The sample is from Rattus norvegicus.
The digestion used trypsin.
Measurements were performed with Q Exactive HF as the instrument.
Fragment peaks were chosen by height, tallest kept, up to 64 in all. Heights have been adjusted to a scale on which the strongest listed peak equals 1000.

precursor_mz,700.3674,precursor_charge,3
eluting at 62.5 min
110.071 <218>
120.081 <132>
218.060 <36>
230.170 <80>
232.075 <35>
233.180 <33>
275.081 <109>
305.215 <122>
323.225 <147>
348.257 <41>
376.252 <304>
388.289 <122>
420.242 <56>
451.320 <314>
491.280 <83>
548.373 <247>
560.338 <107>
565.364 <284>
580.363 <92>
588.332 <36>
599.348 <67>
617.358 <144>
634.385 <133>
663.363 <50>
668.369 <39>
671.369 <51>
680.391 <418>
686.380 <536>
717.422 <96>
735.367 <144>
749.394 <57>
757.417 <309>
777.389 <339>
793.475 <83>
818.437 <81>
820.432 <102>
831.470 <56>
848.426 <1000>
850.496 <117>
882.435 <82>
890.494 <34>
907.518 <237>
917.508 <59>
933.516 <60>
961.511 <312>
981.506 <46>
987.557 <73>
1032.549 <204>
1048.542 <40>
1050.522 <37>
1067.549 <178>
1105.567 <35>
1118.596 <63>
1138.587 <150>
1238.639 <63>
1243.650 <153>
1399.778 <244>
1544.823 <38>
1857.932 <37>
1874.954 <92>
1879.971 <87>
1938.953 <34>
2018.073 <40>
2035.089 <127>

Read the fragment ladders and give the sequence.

The precursor at m/z 700.3674, charge 3+, has a neutral mass of 2098.080 Da.

The y ions, taken from the C-terminus, build up from water plus a proton (19.018):
y1 451.320: +432.302 = K(+304.21)
y2 565.364: +114.044 = N
y3 680.391: +115.027 = D
y4 793.475: +113.084 = L/I
y5 850.496: +57.021 = G
y6 907.518: +57.022 = G
y7 1067.549: +160.031 = C(+57.02)
y8 1138.587: +71.038 = A
Remainder from the last y ion to MH+: 960.50 = a gap (residues unknown)

b-ion series, N-terminus onward, starting at 1.007 (a proton):
b1 376.252: +375.245 = A with the terminal +304.21
b3 560.338: +184.086 = possibly P + S (order not shown)
b4 617.358: +57.020 = G
b5 777.389: +160.031 = C(+57.02)
b6 848.426: +71.037 = A
b7 961.511: +113.085 = L/I
b8 1032.549: +71.038 = A

These steps get as far as [TMTpro]-A<184.086>GC[Carbamidomethyl]ALAC[Carbamidomethyl]GGLDNK[TMTpro], leaving the gaps open. Any L could be I.

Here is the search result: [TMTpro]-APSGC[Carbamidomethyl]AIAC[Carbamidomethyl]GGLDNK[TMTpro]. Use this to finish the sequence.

Gap 184.086 -> PS (184.085)
Total: 2098.080 Da calculated, 2098.080 Da from the precursor.

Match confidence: confident, 99%
What each peak is: 848.426 (b6), 680.391 (y3), 777.389 (b5), 451.320 (y1), 961.511 (b7), 376.252 (b1), 565.364 (y2), 907.518 (y6), 1032.549 (b8), 1067.549 (y7), 1138.587 (y8), 617.358 (b4), 305.215 (intact tag), 850.496 (y5), 275.081 (int C[Carbamidomethyl]GG), 560.338 (b3), 820.432 (a6), 793.475 (y4), 599.348 (b4-H2O), 933.516 (a7), 749.394 (a5), 663.363 (y3-NH3), 348.257 (a1), 1050.522 (y7-NH3), 218.060 (int GC[Carbamidomethyl]), 232.075 (int C[Carbamidomethyl]A), 890.494 (y6-NH3)